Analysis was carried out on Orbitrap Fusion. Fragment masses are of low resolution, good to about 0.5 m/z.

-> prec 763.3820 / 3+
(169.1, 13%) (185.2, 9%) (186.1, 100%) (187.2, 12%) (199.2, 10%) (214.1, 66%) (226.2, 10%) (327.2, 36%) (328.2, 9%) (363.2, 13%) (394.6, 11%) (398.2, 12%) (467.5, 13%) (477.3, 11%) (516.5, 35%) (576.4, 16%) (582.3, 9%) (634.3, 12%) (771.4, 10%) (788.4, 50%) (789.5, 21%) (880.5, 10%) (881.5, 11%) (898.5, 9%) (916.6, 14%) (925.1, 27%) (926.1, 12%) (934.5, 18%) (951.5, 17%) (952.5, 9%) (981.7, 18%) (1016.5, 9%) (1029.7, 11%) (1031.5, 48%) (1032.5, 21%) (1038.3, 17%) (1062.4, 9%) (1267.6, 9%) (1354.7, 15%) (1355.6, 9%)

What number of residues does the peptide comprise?
Peptide length = 20 residues.

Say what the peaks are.
186.1: a2
214.1: b2
226.2: y2
327.2: b3
363.2: y3
394.6: y10³⁺ or y7²⁺
477.3: y4
576.4: y5
634.3: y11²⁺
771.4: y7-NH3
788.4: y7
789.5: y7 iso1
916.6: b8-H2O or y16-NH3²⁺
925.1: y16²⁺
934.5: b8
951.5: y8
952.5: y8 iso1
981.7: y17²⁺
1031.5: b18²⁺
1038.3: y18²⁺
1267.6: y11
1354.7: y12
1355.6: y12 iso1

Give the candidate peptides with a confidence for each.
NVIIWGNHSSTQYPDVNHAK(+8)
Match confidence: 99%
Alternative assignments: none found

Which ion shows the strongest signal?
The m/z 186.1 peak is a2, meaning the first 2 residues (NV), charge 1+, minus CO.

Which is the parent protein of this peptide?
Malate dehydrogenase, cytoplasmic (MDH1, P40925), residues 180 to 199.